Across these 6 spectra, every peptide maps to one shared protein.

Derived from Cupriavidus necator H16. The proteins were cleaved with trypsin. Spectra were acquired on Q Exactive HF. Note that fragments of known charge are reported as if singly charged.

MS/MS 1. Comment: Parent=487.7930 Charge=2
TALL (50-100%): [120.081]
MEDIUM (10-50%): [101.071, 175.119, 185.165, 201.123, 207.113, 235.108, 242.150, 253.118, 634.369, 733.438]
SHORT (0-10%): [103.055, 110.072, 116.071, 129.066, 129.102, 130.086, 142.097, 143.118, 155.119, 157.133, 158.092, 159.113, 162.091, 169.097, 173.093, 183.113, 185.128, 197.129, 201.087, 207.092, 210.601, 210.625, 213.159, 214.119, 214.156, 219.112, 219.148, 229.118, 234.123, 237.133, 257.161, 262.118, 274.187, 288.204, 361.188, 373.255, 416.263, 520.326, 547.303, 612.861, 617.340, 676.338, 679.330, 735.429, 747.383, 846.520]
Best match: GAIVNFVVR
Posterior probability: 99%
Fragment annotation: 175.12 = y1 +R, 274.19 = y2 +V, 373.26 = y3 +V, 520.33 = y4 +F, 634.37 = y5 +N, 733.44 = y6 +V, 846.52 = y7 +I, 129.07 = b2 +GA, 242.15 = b3 +I, 158.09 = y1-17, 257.16 = y2-17, 617.34 = y5-17, 101.07 = a2, 214.16 = a3, 157.13 = int(AI-28), 185.13 = int(AI), 185.17 = int(IV-28), 213.16 = int(IV), 214.12 = int(VN), 234.12 = int(NF-28), 262.12 = int(NF), 361.19 = int(VNF), 120.08 = immonium F

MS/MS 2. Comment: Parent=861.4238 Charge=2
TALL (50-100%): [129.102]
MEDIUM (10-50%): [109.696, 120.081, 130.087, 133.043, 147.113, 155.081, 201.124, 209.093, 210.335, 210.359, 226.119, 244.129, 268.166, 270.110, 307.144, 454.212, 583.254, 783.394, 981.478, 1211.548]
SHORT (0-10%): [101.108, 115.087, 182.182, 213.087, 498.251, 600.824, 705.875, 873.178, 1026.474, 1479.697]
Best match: KDPGLTEADVIEFC[+57.0215]K
Posterior probability: 99%
Fragment annotation: 147.11 = y1 +K, 307.14 = y2 +C[+57.0215], 454.21 = y3 +F, 583.25 = y4 +E, 981.48 = y8, 244.13 = b2 +KD, 129.10 = y1-18, 130.09 = y1-17, 226.12 = b2-18, 101.11 = a1, 268.17 = int(PGL), 270.11 = int(DPG), 120.08 = immonium F, 133.04 = immonium C(cam)

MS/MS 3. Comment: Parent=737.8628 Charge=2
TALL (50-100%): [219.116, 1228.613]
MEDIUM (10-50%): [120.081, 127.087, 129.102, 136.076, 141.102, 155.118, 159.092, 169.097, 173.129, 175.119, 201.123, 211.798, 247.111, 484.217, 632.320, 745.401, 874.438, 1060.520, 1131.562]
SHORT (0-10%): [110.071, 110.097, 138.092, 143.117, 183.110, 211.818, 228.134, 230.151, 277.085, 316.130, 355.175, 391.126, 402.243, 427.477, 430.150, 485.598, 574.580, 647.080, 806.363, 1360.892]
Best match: M[+15.9949]VPAWELPTC[+57.0215]VR
Posterior probability: 99%
Fragment annotation: 175.12 = y1 +R, 632.32 = y5, 745.40 = y6 +L, 874.44 = y7 +E, 1060.52 = y8 +W, 1131.56 = y9 +A, 1228.61 = y10 +P, 247.11 = b2 +M[+15.9949]V, 219.12 = a2, 141.10 = int(PA-28), 169.10 = int(PA), 316.13 = int(WE), 355.18 = int(PAW), 484.22 = int(PAWE), 159.09 = immonium W

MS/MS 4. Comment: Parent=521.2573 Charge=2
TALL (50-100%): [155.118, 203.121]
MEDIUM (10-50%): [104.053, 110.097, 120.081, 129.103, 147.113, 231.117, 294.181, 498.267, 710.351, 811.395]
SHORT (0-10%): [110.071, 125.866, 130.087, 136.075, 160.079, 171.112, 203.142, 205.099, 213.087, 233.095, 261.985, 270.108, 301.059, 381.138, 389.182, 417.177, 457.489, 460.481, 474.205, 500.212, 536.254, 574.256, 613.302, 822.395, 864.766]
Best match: VMTPDGFFK
Posterior probability: 99%
Fragment annotation: 147.11 = y1 +K, 294.18 = y2 +F, 498.27 = y4 +GF, 613.30 = y5 +D, 710.35 = y6 +P, 811.40 = y7 +T, 231.12 = b2 +VM, 129.10 = y1-18, 130.09 = y1-17, 203.12 = a2, 205.10 = int(GF), 213.09 = int(PD), 233.10 = int(MT), 270.11 = int(PDG), 417.18 = int(PDGF), 104.05 = immonium M, 120.08 = immonium F

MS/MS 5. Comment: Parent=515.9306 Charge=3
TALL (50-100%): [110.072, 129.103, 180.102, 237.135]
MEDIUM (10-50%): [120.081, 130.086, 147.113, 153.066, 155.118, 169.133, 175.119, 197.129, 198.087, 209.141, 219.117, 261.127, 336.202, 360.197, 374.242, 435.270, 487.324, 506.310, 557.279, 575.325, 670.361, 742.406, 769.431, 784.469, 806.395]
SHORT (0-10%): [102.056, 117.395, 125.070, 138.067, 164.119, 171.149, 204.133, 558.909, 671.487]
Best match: HVVVASM[+15.9949]GDM[+15.9949]LGGLK
Posterior probability: 99%
Fragment annotation: 147.11 = y1 +K, 374.24 = y4 +GGL, 487.32 = y5 +L, 806.40 = y8 +GDM[+15.9949], 237.14 = b2 +HV, 336.20 = b3 +V, 435.27 = b4 +V, 506.31 = b5 +A, 129.10 = y1-18, 130.09 = y1-17, 742.41 = y8-64, 575.33 = b6-18, 209.14 = a2, 261.13 = int(M[+15.9949]L), 110.07 = immonium H

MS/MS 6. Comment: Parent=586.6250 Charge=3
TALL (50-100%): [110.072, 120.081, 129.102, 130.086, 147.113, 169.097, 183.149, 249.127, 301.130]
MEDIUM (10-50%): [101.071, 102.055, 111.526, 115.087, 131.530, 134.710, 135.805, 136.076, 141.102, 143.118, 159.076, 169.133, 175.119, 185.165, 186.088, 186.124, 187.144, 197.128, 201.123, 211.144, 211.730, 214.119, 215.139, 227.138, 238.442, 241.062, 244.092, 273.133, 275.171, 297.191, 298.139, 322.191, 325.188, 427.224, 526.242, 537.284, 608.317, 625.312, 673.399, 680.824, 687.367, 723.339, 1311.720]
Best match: HYPAGVPAEIDASQFR
Posterior probability: 99%
Fragment annotation: 175.12 = y1 +R, 322.19 = y2 +F, 537.28 = y4 +SQ, 608.32 = y5 +A, 723.34 = y6 +D, 301.13 = b2 +HY, 526.24 = b5 +PAG, 625.31 = b6 +V, 273.13 = a2, 298.14 = int(PAE), 325.19 = int(PAGV), 101.07 = immonium Q, 102.06 = immonium E, 110.07 = immonium H, 120.08 = immonium F, 136.08 = immonium Y

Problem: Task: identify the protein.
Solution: Long-chain-fatty-acid--CoA ligase (fadD3, Q0K6K9).

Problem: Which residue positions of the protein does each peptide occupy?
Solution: HYPAGVPAEIDASQFR (8-23), HVVVASMGDMLGGLK (145-159), GAIVNFVVR (160-168), MVPAWELPTCVR (173-184), VMTPDGFFK (431-439), KDPGLTEADVIEFCK (508-522).

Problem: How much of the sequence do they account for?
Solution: 14% coverage, from 76 of 560 residues.